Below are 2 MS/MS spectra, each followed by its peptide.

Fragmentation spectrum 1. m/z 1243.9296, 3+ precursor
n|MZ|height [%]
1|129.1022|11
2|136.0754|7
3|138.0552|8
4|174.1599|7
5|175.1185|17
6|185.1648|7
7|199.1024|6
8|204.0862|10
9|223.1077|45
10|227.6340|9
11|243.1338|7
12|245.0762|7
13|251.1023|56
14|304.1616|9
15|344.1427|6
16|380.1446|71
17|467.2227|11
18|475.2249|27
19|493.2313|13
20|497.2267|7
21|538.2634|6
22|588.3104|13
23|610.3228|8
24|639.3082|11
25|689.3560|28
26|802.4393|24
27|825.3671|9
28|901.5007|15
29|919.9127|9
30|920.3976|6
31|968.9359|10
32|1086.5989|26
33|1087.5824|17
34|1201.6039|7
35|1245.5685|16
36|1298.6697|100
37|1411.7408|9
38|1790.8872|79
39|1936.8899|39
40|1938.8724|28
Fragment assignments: immonium Y 136.0754; y1 175.1185; internal-SY-28 223.1077; internal-LE 243.1338; internal-SY 251.1023; y2 304.1616; internal-SYE 380.1446; y4 475.2249; internal-SYEL 493.2313; y5 588.3104; y6 689.3560; y7 802.4393; y8 901.5007; y10 1086.5989; y11 1201.6039; y12 1298.6697; y13 1411.7408; y16 1790.8872
Interpretation: LDFEQEM[+15.9949]ATAAASTSLEKSYELPDGQVITIGNER
Confidence: high
Runners-up: none found
Neutral mass: 3728.767 Da

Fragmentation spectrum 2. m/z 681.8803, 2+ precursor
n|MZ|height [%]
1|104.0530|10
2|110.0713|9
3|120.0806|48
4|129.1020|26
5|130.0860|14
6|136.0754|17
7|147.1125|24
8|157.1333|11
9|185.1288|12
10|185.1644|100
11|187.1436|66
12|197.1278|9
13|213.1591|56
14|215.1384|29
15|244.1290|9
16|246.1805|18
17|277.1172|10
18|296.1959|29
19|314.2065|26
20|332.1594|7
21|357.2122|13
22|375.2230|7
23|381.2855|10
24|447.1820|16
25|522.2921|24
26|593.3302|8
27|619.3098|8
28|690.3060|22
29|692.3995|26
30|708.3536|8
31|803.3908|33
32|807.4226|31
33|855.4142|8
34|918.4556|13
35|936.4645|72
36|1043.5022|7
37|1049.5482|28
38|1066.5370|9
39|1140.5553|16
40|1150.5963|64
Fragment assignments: immonium F 120.0806; y1-18 129.1020; y1-17 130.0860; y1 147.1125; a2 185.1644; internal-LT-28 187.1436; internal-LT-18 197.1278; b2 213.1591; internal-LT 215.1384; y2 246.1805; internal-FE 277.1172; b3-18 296.1959; b3 314.2065; y3-18 357.2122; y3 375.2230; y4 522.2921; y6 692.3995; y7 807.4226; y8-18 918.4556; y8 936.4645; y9 1049.5482; y10 1150.5963
Interpretation: VLTIEDGIFEVK
Confidence: very high
Runners-up: none found
Neutral mass: 1361.746 Da

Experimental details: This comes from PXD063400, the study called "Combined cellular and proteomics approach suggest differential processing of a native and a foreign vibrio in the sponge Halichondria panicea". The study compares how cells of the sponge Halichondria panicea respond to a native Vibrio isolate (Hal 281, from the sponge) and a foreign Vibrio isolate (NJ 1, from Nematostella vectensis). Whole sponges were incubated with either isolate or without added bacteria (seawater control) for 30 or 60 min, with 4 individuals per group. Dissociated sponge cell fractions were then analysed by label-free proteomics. The digesting enzyme was trypsin. Measured on Q Exactive Plus (HCD).